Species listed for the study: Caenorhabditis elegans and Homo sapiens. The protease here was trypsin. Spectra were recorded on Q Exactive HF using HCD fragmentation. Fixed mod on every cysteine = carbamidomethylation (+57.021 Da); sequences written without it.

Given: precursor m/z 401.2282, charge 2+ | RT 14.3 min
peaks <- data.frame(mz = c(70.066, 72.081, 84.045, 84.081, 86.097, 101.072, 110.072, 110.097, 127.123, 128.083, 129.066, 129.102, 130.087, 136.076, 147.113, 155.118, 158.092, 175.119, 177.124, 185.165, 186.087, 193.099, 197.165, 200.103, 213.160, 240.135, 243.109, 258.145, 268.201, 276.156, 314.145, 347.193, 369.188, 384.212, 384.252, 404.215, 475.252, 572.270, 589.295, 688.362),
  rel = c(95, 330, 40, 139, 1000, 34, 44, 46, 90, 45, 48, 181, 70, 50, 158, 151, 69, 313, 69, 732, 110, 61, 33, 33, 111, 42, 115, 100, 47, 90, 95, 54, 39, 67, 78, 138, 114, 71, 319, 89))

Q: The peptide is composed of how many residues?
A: It contains 8 residues.

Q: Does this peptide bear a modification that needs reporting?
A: No.

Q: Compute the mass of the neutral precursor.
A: Using (m/z − 1.00728) × 2, the mass is 800.442 Da.

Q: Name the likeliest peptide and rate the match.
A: LVNAGAEK [very strong, 99%]

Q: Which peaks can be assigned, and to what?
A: 72.08 V immonium; 84.05 E-H2O immonium; 84.08 K-NH3 immonium; 86.10 L/I immonium; 101.07 AG-CO internal; 129.07 AG internal; 129.10 y_1-H2O; 130.09 y_1-NH3; 147.11 y_1; 158.09 NA-CO internal; 185.17 a_2; 186.09 NA internal; 200.10 AGA internal; 213.16 b_2; 243.11 NAG internal; 258.15 y_2-H2O; 276.16 y_2; 314.15 NAGA internal; 347.19 y_3; 404.22 y_4; 475.25 y_5; 572.27 y_6-NH3; 589.30 y_6; 688.36 y_7

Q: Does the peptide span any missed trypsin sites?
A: Missed sites: 0.